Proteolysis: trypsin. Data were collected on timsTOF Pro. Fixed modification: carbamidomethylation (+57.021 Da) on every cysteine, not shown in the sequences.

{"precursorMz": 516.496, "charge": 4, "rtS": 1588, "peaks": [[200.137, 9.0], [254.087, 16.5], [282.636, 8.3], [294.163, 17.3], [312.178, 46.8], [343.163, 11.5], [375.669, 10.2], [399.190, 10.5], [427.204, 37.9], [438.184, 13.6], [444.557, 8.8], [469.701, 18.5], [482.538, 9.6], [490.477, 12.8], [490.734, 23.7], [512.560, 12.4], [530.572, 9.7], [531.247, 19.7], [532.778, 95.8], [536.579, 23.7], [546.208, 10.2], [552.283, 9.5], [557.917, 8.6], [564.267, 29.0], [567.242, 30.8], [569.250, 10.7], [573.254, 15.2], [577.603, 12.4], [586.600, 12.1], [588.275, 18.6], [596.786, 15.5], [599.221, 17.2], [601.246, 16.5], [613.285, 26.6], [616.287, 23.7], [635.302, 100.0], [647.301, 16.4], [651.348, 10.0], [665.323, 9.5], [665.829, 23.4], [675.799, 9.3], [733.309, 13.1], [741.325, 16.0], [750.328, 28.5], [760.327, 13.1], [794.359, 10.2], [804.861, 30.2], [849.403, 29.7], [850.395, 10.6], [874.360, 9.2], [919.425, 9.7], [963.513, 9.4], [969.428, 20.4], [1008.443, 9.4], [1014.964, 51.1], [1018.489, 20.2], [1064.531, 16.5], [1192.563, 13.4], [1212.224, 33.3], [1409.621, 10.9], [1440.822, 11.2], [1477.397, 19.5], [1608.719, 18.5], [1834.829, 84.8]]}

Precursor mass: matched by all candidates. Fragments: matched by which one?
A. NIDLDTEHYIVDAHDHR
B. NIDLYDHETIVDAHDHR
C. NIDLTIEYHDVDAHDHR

B. Series b and y, matched ions: 10 for A, 13 for B and 10 for C.

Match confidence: 99%
Identified fragments: y2 = 312.178; y3 = 427.204; y4 = 564.267; y4^2+ = 282.636; y5 = 635.302; y6 = 750.328; y6^2+ = 375.669; y7 = 849.403; y10 = 1192.563; y10^2+ = 596.786; y11^2+ = 665.323; y13^3+ = 536.579; b3 = 343.163; y6-17 = 733.309; y10-17^2+ = 588.275; a2 = 200.137